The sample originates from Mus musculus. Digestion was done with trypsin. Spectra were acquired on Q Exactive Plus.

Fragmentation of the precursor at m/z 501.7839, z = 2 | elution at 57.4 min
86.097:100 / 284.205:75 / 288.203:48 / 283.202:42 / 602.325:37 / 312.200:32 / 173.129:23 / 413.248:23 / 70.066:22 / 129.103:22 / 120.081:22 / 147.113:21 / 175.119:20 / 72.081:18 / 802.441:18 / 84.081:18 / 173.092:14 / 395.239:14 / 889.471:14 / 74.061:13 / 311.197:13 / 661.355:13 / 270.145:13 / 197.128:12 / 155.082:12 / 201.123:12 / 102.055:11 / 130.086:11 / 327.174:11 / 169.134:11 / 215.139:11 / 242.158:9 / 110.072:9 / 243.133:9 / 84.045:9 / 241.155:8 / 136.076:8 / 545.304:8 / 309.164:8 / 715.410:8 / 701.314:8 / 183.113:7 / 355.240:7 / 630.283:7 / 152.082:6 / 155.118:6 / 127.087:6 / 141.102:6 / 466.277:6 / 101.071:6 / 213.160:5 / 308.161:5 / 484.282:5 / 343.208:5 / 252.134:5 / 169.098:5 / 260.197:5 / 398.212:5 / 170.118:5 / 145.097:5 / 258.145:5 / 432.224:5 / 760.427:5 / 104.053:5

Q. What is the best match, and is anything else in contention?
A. LSSIGIQER
Estimated confidence: secure

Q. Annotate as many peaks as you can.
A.
86.097: immonium L/I
602.325: y5
173.129: a2
175.119: y1
802.441: y7
889.471: y8
270.145: b3-H2O
201.123: b2
102.055: immonium E
84.045: immonium E-H2O
545.304: y4
715.410: y6
183.113: b2-H2O
101.071: immonium Q
258.145: internal SIG
432.224: y3

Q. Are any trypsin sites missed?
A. It has none.

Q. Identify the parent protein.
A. Isoform 2 of Disks large-associated protein 4 (Dlgap4, B1AZP2-2), residues 664 to 672.

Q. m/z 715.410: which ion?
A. The annotation at m/z 715.410 is y6, which stands for the last 6 residues (IGIQER), charge 1+.

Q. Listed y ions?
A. y1, y3, y4, y5, y6, y7 and y8.